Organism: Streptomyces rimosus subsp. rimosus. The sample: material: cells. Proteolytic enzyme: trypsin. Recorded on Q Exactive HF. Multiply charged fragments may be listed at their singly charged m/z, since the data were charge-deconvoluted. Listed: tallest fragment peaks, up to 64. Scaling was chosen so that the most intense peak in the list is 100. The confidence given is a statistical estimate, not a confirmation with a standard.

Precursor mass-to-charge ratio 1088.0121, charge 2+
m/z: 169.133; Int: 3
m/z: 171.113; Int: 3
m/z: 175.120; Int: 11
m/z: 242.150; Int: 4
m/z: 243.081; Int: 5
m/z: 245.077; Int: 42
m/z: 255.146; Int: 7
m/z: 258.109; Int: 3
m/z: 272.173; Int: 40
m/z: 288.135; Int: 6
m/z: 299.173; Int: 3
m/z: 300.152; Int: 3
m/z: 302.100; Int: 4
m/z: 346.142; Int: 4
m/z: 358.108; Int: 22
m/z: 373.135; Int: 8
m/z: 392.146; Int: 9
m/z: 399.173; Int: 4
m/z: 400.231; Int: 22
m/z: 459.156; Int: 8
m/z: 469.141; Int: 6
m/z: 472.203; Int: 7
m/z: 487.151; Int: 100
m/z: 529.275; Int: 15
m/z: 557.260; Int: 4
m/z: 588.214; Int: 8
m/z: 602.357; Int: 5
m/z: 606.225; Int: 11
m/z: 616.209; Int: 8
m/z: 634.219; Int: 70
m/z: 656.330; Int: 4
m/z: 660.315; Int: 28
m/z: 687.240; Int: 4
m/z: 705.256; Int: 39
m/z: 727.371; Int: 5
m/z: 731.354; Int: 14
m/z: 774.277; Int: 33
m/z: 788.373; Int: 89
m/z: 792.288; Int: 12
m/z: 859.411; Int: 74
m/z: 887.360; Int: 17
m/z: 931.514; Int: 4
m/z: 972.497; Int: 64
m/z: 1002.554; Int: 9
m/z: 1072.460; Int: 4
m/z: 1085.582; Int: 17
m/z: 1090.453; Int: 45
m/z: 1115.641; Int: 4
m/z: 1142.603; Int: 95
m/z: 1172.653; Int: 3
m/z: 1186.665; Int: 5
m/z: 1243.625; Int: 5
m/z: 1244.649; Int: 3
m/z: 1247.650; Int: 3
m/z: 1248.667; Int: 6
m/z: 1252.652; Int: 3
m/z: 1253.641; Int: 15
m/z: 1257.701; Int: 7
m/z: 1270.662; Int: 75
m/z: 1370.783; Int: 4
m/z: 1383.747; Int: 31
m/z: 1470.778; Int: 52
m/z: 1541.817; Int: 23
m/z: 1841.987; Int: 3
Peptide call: C(pyrocam)VDEFASLQGLLAGAMEQPR
Posterior probability: 75%
Other contenders: something unlisted [25%]
Precursor neutral mass: 2174.010 Da
Peak labels: b4 (487.15) | y11 (1142.60) | y7 (788.37) | y12 (1270.66) | y8 (859.41) | b5 (634.22) | y9 (972.50) | y14 (1470.78) | b10 (1090.45) | int. DE (245.08) | y2 (272.17) | b6 (705.26) | b7-H2O (774.28) | y13 (1383.75) | y5 (660.32) | y15 (1541.82) | y3 (400.23) | b3 (358.11) | b8-H2O (887.36) | y10 (1085.58) | y12-NH3 (1253.64) | y4 (529.28) | y6 (731.35) | b7 (792.29) | a5 (606.23) | y1 (175.12) | int. DEF (392.15) | a4 (459.16) | b5-H2O (616.21) | y2-NH3 (255.15) | b4-H2O (469.14) | b2 (243.08) | b6-H2O (687.24) | int. LQ (242.15) | y12-H2O (1252.65) | int. EQ (258.11) | int. GL (171.11) | int. LQG (299.17)